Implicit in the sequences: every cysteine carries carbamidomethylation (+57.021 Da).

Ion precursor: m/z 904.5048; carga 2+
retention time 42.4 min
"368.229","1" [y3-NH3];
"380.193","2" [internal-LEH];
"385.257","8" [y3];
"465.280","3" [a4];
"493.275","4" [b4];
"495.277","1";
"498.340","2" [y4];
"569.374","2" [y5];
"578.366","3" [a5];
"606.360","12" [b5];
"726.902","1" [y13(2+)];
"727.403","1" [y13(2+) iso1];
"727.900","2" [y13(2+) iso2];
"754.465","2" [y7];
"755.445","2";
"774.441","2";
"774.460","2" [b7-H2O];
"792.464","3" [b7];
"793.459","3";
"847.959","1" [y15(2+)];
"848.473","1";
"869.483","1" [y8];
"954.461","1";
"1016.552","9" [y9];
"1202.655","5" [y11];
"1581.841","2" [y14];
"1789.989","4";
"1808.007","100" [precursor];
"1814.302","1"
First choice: LLEHLSVFDNAALPLR
Match probability: 99%
Modifications: none | Monoisotopic mass: 1806.9992 Da | Error: -2.3 ppm | Bonds covered: 11 of 15 | Protein: Cell division ATP-binding protein FtsE (ftsE, A0A0H3CBQ9) | Protein positions: 103-118 | Taxon: Caulobacter vibrioides | Neutral mass: 1806.995 Da | Residues whose order the peaks leave open: S6-V7, N10-A11, P14-R16

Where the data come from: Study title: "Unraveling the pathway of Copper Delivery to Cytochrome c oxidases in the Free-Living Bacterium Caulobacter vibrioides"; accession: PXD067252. The biological material was derived from Caulobacter vibrioides NA1000. The sample: strain: NA1000; material: whole cells. Enzymatic digestion was performed using trypsin. Data were collected on timsTOF Pro.